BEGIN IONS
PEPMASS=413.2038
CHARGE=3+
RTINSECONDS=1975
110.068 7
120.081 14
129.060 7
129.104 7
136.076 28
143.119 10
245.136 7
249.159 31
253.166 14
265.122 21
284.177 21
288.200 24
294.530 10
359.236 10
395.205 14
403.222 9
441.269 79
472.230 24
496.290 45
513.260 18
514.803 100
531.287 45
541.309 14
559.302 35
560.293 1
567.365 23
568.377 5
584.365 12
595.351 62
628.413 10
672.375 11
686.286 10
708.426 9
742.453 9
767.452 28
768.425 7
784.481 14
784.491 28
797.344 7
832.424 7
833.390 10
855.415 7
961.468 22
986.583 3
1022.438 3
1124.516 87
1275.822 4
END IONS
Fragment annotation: 284.177 y2 +HK, 559.302 y4 +FQ, 672.375 y5 +L, 832.424 y6 +C(+57.02), 961.468 y7 +E, 1124.516 y8 +Y, 129.104 y1-H2O, 395.205 y3-NH3, 472.230 y7-H2O 2+, 249.159 a2, 120.081 imm(F), 136.076 imm(Y)
Plausible peptides:
1. LYEC(+57.02)LFQHK (99%)
Modifications: carbamidomethylation on C4
Elemental formula: C57H84N14O15S
Monoisotopic mass: 1236.5961 Da
Precursor mass error: -5.3 ppm
Bonds covered: 6 of 8
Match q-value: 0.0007

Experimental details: For digestion, trypsin was used.